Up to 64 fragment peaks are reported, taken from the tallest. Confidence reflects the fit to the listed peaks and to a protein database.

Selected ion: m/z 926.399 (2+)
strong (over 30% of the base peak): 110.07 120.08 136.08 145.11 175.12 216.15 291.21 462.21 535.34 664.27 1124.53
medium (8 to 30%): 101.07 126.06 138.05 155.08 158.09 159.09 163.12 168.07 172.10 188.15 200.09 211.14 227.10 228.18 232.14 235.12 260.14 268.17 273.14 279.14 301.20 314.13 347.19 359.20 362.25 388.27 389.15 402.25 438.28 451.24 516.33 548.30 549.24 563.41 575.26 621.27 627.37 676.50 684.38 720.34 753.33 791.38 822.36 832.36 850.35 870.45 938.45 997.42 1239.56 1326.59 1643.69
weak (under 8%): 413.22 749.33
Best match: [iTRAQ4plex]-AMDSDWFAQNYM[Oxidation]GR (confidence 99%)
Matched intensity: 49% | Organism: Mus musculus | Stretches of unproven order: A8-M12
Ion assignments: 101.07 (imm. Q), 120.08 (imm. F), 136.08 (imm. Y), 145.11 (whole tag), 158.09 (y1-NH3), 159.09 (imm. W), 175.12 (y1), 188.15 (a1), 216.15 (b1), 232.14 (y2), 347.19 (b2), 389.15 (int SDW), 462.21 (b3), 549.24 (b4), 664.27 (b5), 720.34 (y6-CH4SO), 791.38 (y7-CH4SO), 822.36 (a6), 850.35 (b6), 938.45 (y8-CH4SO), 997.42 (b7), 1124.53 (y9-CH4SO), 1239.56 (y10-CH4SO), 1326.59 (y11-CH4SO)

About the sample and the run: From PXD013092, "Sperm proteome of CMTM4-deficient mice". Taxonomy: Mus musculus. The sample: material: sperm; itraq mix: Cmtm4 knockout and wild type. Peptides were generated by digestion with trypsin. The spectra were recorded on Q Exactive.